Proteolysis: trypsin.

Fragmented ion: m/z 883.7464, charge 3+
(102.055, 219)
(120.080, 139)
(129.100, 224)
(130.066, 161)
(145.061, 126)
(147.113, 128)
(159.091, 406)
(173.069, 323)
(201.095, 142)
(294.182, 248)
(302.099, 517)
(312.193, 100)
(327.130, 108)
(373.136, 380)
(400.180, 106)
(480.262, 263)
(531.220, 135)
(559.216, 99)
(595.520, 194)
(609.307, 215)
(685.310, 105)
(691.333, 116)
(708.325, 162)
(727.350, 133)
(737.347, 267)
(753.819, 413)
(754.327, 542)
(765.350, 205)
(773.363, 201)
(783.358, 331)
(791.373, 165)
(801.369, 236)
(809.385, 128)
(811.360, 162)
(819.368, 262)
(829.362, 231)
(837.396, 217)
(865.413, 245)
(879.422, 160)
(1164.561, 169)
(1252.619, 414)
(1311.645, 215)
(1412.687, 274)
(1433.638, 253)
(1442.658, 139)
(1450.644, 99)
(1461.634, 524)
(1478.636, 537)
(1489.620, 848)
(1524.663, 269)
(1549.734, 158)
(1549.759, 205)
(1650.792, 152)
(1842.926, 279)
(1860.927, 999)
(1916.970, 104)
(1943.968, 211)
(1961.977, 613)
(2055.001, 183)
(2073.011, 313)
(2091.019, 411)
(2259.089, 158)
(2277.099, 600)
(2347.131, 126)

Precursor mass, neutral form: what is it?
Taking the proton mass 1.00728 off the m/z and then multiplying by 3 gives 2648.217 Da.

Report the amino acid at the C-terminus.
Lysine, symbol K.

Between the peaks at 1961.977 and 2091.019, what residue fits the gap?
Difference 129.042, in line with glutamate (E) (residue mass 129.043).

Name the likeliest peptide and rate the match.
N[Deamidated]GEAWETPLTHTFNAEQIEWFK (fairly high, 85%)

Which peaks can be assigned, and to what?
1860.927 y15, 1961.977 y16, 2277.099 y18, 302.099 b3, 2091.019 y17, 159.091 W immonium, 373.136 b4, 2073.011 y17-H2O, 1842.926 y15-H2O, 1412.687 y11, 480.262 y3, 294.182 y2, 102.055 E immonium, 1311.645 y10, 609.307 y4, 1943.968 y16-H2O, 1164.561 y9, 1549.734 y12, 2259.089 y18-H2O, 1650.792 y13, 120.080 F immonium, 531.220 a5, 147.113 y1, 145.061 a2, 312.193 internal TPL, 559.216 b5

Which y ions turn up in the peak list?
y1, y2, y3, y4, y9, y10, y11, y12, y13, y15, y16, y17 and y18.

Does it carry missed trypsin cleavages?
No.